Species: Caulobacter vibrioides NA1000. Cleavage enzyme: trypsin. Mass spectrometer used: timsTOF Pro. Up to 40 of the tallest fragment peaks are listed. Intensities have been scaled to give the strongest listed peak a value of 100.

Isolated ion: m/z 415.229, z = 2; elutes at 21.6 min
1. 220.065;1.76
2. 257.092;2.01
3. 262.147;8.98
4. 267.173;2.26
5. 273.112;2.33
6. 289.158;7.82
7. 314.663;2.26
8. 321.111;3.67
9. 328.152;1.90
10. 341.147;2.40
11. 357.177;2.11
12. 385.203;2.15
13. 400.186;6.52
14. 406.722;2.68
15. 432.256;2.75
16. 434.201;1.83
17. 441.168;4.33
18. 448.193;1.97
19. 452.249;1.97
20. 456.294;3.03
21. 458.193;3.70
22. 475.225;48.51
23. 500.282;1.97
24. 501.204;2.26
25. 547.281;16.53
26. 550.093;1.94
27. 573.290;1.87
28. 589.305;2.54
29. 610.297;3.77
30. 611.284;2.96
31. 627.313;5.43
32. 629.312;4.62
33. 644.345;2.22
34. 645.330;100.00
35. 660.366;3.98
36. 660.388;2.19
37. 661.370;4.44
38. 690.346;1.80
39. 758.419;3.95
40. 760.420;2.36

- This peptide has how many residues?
  Number of residues: 9.

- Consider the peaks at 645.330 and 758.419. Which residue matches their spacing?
  gap=113.089; residue=leucine or isoleucine (L/I); residue mass=113.084

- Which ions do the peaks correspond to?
  289.16: y_3; 357.18: GLGQ[Deamidated] internal; 406.72: p-NH3++; 458.19: y_5-NH3; 475.23: y_5; 645.33: y_7; 758.42: y_8

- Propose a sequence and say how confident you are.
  {"ALGLGQ[Deamidated]GGR": 0.90}

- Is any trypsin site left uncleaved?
  Zero.